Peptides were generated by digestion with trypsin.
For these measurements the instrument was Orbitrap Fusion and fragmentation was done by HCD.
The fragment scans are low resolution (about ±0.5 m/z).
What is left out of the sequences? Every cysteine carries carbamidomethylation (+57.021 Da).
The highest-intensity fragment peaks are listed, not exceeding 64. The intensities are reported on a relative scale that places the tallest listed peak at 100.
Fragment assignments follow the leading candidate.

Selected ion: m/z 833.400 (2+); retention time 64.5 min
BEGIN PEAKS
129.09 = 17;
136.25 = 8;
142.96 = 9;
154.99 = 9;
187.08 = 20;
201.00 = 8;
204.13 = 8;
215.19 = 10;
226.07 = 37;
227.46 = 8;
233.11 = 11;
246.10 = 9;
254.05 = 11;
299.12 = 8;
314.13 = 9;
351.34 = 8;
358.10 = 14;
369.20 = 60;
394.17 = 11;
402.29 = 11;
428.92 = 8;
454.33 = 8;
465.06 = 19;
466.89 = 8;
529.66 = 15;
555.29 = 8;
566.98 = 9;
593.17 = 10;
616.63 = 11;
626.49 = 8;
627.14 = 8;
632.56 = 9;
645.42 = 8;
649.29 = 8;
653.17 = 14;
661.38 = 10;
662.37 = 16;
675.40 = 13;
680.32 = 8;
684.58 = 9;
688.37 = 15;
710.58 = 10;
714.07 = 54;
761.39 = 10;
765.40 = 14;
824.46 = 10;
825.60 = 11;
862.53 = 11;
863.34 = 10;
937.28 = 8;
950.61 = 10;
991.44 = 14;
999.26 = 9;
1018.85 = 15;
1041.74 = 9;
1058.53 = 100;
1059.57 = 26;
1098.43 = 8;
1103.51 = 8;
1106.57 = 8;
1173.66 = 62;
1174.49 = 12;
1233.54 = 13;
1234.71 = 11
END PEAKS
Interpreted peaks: 246.10 is y2+; 394.17 is b4+; 402.29 is y4+; 645.42 is y6-NH3+; 662.37 is y6+; 688.37 is b7-NH3+; 714.07 is y14++; 761.39 is y7+; 824.46 is p-H2O++; 1058.53 is y10+; 1059.57 is y10+ M+1; 1173.66 is y11+; 1174.49 is y11+ M+1
Best match: [Gln->pyro-Glu]-QQPGVDPEAVMEGVAR
Chance of being right: 99%
PTMs: cyclisation to pyroglutamate on the N-terminus; Molecular formula: C70H112N20O25S; Theoretical neutral mass: 1664.7828 Da; Precursor neutral mass: 1664.785 Da